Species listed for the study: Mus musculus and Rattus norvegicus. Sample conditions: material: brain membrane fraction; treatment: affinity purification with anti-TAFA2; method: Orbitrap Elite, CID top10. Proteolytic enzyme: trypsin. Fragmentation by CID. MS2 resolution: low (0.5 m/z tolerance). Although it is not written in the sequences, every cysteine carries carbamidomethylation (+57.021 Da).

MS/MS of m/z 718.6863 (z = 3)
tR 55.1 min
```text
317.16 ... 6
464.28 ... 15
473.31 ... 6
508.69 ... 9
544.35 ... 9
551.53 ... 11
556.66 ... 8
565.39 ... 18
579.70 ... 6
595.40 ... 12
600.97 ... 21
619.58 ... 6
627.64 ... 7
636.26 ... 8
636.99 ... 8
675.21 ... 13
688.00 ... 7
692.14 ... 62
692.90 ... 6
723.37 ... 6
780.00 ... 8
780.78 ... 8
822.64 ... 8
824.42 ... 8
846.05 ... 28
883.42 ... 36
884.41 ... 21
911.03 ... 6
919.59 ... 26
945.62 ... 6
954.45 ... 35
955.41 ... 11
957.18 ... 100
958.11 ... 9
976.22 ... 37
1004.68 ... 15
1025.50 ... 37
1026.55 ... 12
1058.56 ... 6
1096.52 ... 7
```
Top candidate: IQGQNKEM[+15.9949]LAAACQMFLGK
P(correct): 99%
Elemental formula: C91H152N26O28S3 | Theoretical neutral mass: 2153.0432 Da | Error: -2.8 ppm | Bond coverage: 13 of 18 | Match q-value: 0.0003
Peak identities:
```text
317.16 ... 6 = y3
464.28 ... 15 = y4
473.31 ... 6 = b8++
508.69 ... 9 = unassigned
544.35 ... 9 = unassigned
551.53 ... 11 = unassigned
556.66 ... 8 = unassigned
565.39 ... 18 = b10++
579.70 ... 6 = unassigned
595.40 ... 12 = y5
600.97 ... 21 = b11++
619.58 ... 6 = y16+++
627.64 ... 7 = unassigned
636.26 ... 8 = b12++
636.99 ... 8 = unassigned
675.21 ... 13 = unassigned
688.00 ... 7 = unassigned
692.14 ... 62 = unassigned
692.90 ... 6 = unassigned
723.37 ... 6 = y6
780.00 ... 8 = unassigned
780.78 ... 8 = b14++
822.64 ... 8 = unassigned
824.42 ... 8 = unassigned
846.05 ... 28 = b15++
883.42 ... 36 = y7
884.41 ... 21 = y7 M+1
911.03 ... 6 = unassigned
919.59 ... 26 = b16++ or y16-H2O++
945.62 ... 6 = b8
954.45 ... 35 = y8
955.41 ... 11 = y8 M+1
957.18 ... 100 = y17++
958.11 ... 9 = unassigned
976.22 ... 37 = b17++
1004.68 ... 15 = b18++
1025.50 ... 37 = y9
1026.55 ... 12 = y9 M+1
1058.56 ... 6 = b9
1096.52 ... 7 = y10
```